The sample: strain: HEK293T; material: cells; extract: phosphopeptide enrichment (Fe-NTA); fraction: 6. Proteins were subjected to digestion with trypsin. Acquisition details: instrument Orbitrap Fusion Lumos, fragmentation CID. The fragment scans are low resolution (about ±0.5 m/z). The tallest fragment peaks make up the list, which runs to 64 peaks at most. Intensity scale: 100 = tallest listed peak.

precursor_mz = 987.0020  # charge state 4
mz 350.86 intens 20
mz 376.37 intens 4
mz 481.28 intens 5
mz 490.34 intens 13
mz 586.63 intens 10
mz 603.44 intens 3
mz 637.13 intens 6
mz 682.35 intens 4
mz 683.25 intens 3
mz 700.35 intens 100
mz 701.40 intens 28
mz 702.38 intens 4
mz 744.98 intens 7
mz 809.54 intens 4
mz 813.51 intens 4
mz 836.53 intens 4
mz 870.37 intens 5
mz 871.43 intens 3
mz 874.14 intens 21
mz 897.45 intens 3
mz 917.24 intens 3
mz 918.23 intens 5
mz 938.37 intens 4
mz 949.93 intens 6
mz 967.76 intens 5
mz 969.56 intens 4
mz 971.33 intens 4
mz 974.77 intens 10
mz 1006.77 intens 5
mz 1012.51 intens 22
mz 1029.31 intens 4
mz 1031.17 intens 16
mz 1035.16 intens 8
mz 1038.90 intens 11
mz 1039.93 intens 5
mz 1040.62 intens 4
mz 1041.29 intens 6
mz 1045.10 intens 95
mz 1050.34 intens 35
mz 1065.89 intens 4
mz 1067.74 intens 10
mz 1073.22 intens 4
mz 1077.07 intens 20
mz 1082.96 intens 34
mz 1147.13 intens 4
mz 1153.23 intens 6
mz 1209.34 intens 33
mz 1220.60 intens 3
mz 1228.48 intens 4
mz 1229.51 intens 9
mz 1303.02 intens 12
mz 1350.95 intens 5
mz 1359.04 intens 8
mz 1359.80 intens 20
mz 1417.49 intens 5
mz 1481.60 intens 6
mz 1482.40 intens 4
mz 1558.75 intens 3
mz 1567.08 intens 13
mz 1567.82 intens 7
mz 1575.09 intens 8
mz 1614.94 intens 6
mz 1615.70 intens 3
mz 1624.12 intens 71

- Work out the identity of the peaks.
  350.86 [y4 2+] | 376.37 [y1] | 481.28 [b5 2+] | 490.34 [y2] | 586.63 [b7 2+] | 603.44 [y3] | 682.35 [y4-H2O] | 700.35 [y4] | 701.40 [y4 isotope] | 809.54 [b11 2+] | 813.51 [y5] | 870.37 [y6] | 871.43 [y6 isotope] | 874.14 [b12 2+] | 974.77 [b14 2+] | 1031.17 [b15 2+] | 1040.62 [b6-H2O] | 1065.89 [b16-H3PO4 2+] | 1228.48 [y9] | 1229.51 [y19 2+ or b18 2+] | 1303.02 [b19 2+] | 1359.04 [b20 2+] | 1359.80 [b9] | 1567.08 [b24 2+]

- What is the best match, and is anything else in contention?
  - (tmt)-K(tmt)VTSSPITSEEESNLS(ph)NDFIDENGLPINK(tmt)	90%
- (tmt)-K(tmt)VTSSPITSEEES(ph)NLSNDFIDENGLPINK(tmt)	5%
Same sequence; the site is what is uncertain.

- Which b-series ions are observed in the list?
  b5, b7, b9, b11, b12, b14, b15, b19, b20 and b24.

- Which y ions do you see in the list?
  y1, y2, y3, y4, y5, y6 and y9.